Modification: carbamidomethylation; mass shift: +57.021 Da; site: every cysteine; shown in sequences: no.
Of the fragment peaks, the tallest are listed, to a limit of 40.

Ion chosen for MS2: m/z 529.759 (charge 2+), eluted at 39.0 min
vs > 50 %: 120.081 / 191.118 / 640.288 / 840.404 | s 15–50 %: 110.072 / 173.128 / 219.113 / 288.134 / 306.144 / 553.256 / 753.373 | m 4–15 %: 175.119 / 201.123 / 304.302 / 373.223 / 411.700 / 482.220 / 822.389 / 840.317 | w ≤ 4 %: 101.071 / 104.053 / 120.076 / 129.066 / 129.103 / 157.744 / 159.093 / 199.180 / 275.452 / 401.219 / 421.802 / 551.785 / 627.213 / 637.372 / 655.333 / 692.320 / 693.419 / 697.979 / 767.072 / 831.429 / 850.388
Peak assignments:
- y1, 175.12
- y3, 482.22
- y4, 553.26
- y5, 640.29
- y6, 753.37
- y7, 840.40
- b2, 219.11
- b3, 306.14
- y7-H2O, 822.39
- y7-H2O^2, 411.70
- b3-H2O, 288.13
- b4-H2O, 401.22
- a2, 191.12
- int SL-CO, 173.13
- int SL, 201.12
- imm(F), 120.08
Peptide call: AFSLSACFR (99%)
Calculated monoisotopic mass: 1057.5015 Da
Explained intensity: 84%
Protein: Zinc finger protein 555 (ZNF555, Q8NEP9)
Position in protein: 460-468
Organism: Homo sapiens
Measured neutral mass: 1057.503 Da
Order not shown by the fragments: A1-F2, C7-F8

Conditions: Species of origin: Homo sapiens. Conditions of this sample: strain: U2OS; material: cells; method: Q Exactive HF; fraction: F6. For digestion, trypsin was used. Dissociation method: HCD.